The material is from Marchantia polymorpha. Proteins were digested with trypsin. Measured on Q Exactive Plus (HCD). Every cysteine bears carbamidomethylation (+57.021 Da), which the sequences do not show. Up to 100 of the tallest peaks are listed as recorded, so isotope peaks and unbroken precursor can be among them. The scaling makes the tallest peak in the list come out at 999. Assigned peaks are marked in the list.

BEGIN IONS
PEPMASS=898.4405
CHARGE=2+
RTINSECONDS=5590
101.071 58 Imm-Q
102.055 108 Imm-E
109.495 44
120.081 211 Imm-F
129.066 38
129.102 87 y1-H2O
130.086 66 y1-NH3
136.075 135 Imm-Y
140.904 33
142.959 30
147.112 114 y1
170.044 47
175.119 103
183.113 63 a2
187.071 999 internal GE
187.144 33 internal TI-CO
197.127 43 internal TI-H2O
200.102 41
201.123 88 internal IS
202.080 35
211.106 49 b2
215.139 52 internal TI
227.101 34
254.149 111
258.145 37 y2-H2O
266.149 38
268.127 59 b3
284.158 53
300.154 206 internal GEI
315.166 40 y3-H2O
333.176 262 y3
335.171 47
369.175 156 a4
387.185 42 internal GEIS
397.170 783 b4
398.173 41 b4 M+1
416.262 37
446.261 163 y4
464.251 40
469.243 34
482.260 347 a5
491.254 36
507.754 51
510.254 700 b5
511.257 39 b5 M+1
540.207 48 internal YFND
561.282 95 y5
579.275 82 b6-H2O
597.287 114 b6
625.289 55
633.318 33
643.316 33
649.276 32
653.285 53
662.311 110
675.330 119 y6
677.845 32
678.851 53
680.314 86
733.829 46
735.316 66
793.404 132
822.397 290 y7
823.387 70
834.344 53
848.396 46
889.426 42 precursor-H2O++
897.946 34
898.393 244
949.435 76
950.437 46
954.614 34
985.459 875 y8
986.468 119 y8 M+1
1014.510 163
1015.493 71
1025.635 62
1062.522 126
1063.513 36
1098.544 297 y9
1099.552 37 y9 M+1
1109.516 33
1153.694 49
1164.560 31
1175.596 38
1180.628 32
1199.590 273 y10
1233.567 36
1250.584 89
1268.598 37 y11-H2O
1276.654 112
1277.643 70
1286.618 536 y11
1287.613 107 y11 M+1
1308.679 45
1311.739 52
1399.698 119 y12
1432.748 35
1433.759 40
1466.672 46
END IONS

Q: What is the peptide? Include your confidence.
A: (-17.03)-QVGEISTIYFNDIGEK
How sure: near certain, 99%